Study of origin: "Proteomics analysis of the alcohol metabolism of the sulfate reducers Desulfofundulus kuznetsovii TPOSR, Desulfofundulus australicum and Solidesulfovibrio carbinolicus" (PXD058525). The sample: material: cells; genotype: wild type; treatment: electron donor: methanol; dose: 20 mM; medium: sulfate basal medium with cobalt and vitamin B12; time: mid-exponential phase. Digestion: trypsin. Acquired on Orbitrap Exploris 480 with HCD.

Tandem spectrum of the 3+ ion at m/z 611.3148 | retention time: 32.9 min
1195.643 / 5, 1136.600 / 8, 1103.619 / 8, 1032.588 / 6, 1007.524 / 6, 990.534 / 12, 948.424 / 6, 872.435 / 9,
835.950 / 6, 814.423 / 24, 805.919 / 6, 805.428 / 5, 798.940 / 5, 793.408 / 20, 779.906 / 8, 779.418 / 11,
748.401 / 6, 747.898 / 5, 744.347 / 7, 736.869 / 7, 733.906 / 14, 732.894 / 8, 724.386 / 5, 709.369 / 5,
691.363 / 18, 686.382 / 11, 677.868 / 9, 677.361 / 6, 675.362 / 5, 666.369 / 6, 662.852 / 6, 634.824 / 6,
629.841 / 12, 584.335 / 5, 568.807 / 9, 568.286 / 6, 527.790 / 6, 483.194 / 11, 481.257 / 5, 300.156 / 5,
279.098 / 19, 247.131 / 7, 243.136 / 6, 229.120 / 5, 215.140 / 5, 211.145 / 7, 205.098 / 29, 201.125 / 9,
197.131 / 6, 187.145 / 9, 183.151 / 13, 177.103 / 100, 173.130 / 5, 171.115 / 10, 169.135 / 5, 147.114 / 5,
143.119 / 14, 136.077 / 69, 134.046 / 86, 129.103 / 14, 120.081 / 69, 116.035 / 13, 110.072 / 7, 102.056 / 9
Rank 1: GFYDLSQHKPIIEGLD [90%]
Mods: none
Theoretical neutral mass: 1830.9152 Da
Mass error: +4.0 ppm
Matched intensity: 72%
Cleavages seen: 6 of 15
From protein: Uncharacterized protein (C3Y92_11400, A0A4V0YQX2)
Position in protein: 146-161
Residues whose order the peaks leave open: G1-F2, L5-H8, K9-G14
Peak identities:
177.103 a(2)
134.046 y(1)
136.077 imm Y
120.081 imm F
205.098 b(2)
814.423 y(14)++
793.408 b(14)++
279.098 int YD
691.363 b(12)-H2O++
143.119 int GL-CO
116.035 y(1)-H2O
183.151 int PI-CO
483.194 b(4)
171.115 int GL
102.056 imm E
201.125 int LS
732.894 y(13)++
247.131 y(2)
211.145 int PI
110.072 imm H
948.424 b(8)
805.919 y(14)-NH3++
666.369 y(12)-H2O++
243.136 int IE
634.824 b(11)-H2O++
215.140 int IE-CO
229.120 y(2)-H2O
173.130 int LS-CO
300.156 int IEG
481.257 int SQHK
805.428 y(14)-H2O++
724.386 y(13)-NH3++